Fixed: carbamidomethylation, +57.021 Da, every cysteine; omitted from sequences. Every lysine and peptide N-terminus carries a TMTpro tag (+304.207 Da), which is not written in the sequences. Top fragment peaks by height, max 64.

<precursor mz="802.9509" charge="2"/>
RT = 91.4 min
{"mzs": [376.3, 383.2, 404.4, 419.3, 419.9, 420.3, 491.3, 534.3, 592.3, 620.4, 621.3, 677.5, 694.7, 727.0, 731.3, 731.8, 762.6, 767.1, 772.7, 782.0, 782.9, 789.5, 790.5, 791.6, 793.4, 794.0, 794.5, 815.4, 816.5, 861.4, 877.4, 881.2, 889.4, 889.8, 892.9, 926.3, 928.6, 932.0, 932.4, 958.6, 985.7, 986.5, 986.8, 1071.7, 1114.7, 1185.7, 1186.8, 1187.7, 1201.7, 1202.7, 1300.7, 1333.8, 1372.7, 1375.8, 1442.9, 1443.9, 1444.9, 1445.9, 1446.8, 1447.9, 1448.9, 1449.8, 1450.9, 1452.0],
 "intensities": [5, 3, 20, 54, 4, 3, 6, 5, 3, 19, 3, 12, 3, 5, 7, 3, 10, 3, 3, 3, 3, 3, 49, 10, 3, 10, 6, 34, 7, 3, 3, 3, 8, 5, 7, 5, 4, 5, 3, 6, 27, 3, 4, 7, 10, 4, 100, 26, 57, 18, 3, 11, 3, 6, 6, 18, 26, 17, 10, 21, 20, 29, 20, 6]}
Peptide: VSEGLPALDFPR - 0.99
Mods: only the fixed ones | Elemental formula: C67[13C]7H118N16[15N]2O21 | Monoisotopic mass: 1603.8894 Da | Intensity explained: 64% | Bonds covered: 9 of 11 | Protein: Complement component C9 (C9, F7GRY2) | Location: 548-559 | Taxon: Macaca mulatta | Measured neutral mass: 1603.887 Da
Peak identities: 376.3 (a1); 404.4 (b1); 419.3 (y3); 491.3 (b2); 534.3 (y4); 620.4 (b3); 621.3 (b3 iso1); 677.5 (b4); 762.6 (a5); 790.5 (b5); 791.6 (b5 iso1); 794.0 (prec-H2O^2); 815.4 (y7); 816.5 (y7 iso1); 928.6 (y8); 958.6 (b7); 985.7 (y9); 986.5 (y9 iso1); 1071.7 (b8); 1114.7 (y10); 1186.8 (b9); 1187.7 (b9 iso1); 1201.7 (y11); 1202.7 (y11 iso1); 1333.8 (b10)

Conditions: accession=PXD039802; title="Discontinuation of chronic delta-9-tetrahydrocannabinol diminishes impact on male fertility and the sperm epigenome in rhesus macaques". Biological source: Macaca mulatta. Experimental condition: run type: fraction series; material: seminal fluid; mixed conditions: pre-THC, moderate THC, heavy THC and post-discontinuation samples plus pooled reference. Proteins were cut into peptides with trypsin. MS/MS acquired on Orbitrap Fusion. Fragment m/z values are accurate only to about 0.5.